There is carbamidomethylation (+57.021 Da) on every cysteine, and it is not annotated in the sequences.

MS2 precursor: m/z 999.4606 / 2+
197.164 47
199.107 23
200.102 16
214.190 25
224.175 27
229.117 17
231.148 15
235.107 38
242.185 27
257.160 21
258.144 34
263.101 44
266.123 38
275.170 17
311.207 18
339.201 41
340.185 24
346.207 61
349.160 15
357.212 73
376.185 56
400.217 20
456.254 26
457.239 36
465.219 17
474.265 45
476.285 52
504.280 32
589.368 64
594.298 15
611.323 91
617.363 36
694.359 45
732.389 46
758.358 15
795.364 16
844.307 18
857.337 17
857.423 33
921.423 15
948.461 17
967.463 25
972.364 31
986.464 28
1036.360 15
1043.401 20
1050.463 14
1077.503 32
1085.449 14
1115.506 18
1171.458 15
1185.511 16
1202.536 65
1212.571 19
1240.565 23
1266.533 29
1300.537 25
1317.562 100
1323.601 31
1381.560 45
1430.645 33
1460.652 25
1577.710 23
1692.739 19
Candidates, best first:
- KLDFIDSEEYM[Oxidation]HQAQK: 99%
Modified residues: oxidation on M11
Precursor mass error: -6.7 ppm
Explained intensity: 83%
Bond coverage: 12 of 15
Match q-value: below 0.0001
Protein: Adenylosuccinate synthetase (purA, A5FHR3)
Location: 198-213
Measured neutral mass: 1996.907 Da
Assigned peaks:
| m/z | ion |
|---|---|
| 200.10 | internal QA |
| 214.19 | a(2) |
| 224.18 | b(2)-H2O |
| 229.12 | internal LD |
| 235.11 | internal DF-CO |
| 242.19 | b(2) |
| 257.16 | y(2)-H2O |
| 258.14 | y(2)-NH3 |
| 263.10 | internal DF |
| 266.12 | internal HQ |
| 275.17 | y(2) |
| 339.20 | b(3)-H2O |
| 340.19 | b(3)-NH3 |
| 346.21 | y(3) |
| 357.21 | b(3) |
| 376.19 | internal LDF |
| 456.25 | y(4)-H2O |
| 457.24 | y(4)-NH3 |
| 465.22 | internal HQAQ |
| 474.27 | y(4) |
| 476.29 | a(4) |
| 504.28 | b(4) |
| 589.37 | a(5) |
| 594.30 | y(5)-NH3 |
| 611.32 | y(5) |
| 617.36 | b(5) |
| 694.36 | y(6)-CH4SO |
| 732.39 | b(6) |
| 758.36 | y(6) |
| 857.42 | y(7)-CH4SO |
| 921.42 | y(7) |
| 948.46 | b(8) |
| 967.46 | precursor-CH4SO++ |
| 986.46 | y(8)-CH4SO |
| 1050.46 | y(8) |
| 1077.50 | b(9) |
| 1115.51 | y(9)-CH4SO |
| 1202.54 | y(10)-CH4SO |
| 1212.57 | a(10) |
| 1240.57 | b(10) |
| 1266.53 | y(10) |
| 1317.56 | y(11)-CH4SO |
| 1323.60 | b(11)-CH4SO |
| 1381.56 | y(11) |
| 1430.65 | y(12)-CH4SO |
| 1577.71 | y(13)-CH4SO |
| 1692.74 | y(14)-CH4SO |

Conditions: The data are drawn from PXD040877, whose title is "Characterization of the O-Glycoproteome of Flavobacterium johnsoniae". Origin (species): Flavobacterium johnsoniae UW101. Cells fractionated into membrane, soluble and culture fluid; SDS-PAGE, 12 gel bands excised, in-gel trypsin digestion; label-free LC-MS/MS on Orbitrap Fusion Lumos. The sample: strain: UW101; material: soluble fraction; extract: SDS-PAGE gel bands, trypsin digest. Proteolysis was carried out with trypsin. Instrument of acquisition: Orbitrap Fusion Lumos.